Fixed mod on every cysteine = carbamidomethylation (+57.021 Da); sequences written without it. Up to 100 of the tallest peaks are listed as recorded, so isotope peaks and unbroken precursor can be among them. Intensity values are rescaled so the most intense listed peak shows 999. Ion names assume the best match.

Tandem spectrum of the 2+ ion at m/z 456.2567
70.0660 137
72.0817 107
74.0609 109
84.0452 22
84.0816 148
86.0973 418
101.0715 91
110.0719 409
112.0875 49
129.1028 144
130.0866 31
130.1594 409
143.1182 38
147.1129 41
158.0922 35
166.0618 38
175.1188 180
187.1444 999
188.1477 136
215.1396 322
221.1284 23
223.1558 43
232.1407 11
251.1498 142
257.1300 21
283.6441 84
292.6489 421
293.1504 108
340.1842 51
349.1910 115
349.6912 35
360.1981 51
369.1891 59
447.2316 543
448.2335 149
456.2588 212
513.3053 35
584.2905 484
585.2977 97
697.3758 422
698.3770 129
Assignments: 175.12 [y1]; 232.14 [y2]; 360.20 [y3]; 447.23 [y4]; 584.29 [y5]; 292.65 [y5^2]; 697.38 [y6]; 349.19 [y6^2]; 215.14 [b2]; 158.09 [y1-NH3]; 283.64 [y5-H2O^2]; 340.18 [y6-H2O^2]; 74.06 [a1]; 187.14 [a2]; 456.26 [precursor^2]; 223.16 [LH-CO internal]; 251.15 [LH internal]; 84.05 [Imm-Q-NH3]; 86.10 [Imm-L/I]; 101.07 [Imm-Q]; 110.07 [Imm-H]; 112.09 [Imm-R-NH3]; 188.15 [a2 13C]; 293.15 [y5^2 13C]; 349.69 [y6^2 13C]; 448.23 [y4 13C]; 585.30 [y5 13C]; 698.38 [y6 13C]
Likeliest peptide: TILHSQGR (0.99)
PTMs: none
Theoretical neutral mass: 910.4985 Da
Matched intensity: 83%
Cleavages seen: 6 of 7
Source protein: Cation-transporting ATPase (LMXM_07_1050, E9ALC3)
Species: Leishmania mexicana
Observed mass: 910.499 Da

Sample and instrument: Sampled organism(s): Leishmania mexicana MHOM/GT/2001/U1103. The study defines the protein composition of the Leishmania mexicana promastigote flagellum. Promastigotes were deflagellated by calcium shock and mechanical shearing; isolated flagella and deflagellated cell bodies were each split into detergent-soluble and detergent-insoluble fractions, and the four fractions were compared by label-free spectral index quantitation (SINQ) to find proteins enriched in each. Digestion protease: trypsin. The data come from Q Exactive.